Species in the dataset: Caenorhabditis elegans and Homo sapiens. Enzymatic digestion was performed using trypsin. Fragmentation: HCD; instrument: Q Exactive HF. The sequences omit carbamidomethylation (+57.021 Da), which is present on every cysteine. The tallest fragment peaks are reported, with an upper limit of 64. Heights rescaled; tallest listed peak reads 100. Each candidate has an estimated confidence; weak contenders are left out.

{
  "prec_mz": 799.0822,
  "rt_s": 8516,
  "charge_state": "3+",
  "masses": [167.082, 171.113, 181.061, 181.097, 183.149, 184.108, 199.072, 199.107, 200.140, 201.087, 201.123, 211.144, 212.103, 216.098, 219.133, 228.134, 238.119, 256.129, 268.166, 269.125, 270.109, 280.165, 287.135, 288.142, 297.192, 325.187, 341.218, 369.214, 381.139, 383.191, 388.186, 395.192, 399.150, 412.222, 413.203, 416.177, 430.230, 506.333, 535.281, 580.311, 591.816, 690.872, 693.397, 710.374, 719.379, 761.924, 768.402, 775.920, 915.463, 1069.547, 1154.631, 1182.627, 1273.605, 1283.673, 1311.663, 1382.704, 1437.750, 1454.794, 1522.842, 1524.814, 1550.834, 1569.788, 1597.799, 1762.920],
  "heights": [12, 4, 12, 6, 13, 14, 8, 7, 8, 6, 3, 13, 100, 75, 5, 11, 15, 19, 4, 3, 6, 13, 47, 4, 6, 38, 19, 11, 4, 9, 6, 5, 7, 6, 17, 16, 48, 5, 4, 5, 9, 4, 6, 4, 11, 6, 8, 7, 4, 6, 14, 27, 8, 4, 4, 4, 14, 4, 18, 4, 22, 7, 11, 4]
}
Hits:
#1 SQAEPGLDQTRPFGIPTGLPNLS - 0.90
Modified residues: none; Elemental formula: C105H167N29O35; Calculated monoisotopic mass: 2394.2179 Da; Precursor mass error: +2.9 ppm; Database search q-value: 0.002; Protein match: Probable mitochondrial import inner membrane translocase subunit tim-17B.1 (timm-17B.1, O44477); Location: 159-181; Organism: Caenorhabditis elegans; Residues the ladder does not order: S1-Q2, P5-I15, P16-L19, P20-N21, L22-S23
Assigned peaks:
  216.098 b2
  430.230 y4
  287.135 b3
  325.187 int LPN
  256.129 int PTG
  413.203 y4-NH3
  416.177 b4
  238.119 int PTG-H2O
  369.214 int GIPT
  1597.799 b15
  383.191 int PGLD
  199.072 b2-NH3
  399.150 b4-NH3
  270.109 b3-NH3
  388.186 a4
  412.222 y4-H2O
  580.311 int PTGLPN
  219.133 y2
  268.166 int PGL
  201.123 y2-H2O
  269.125 b3-H2O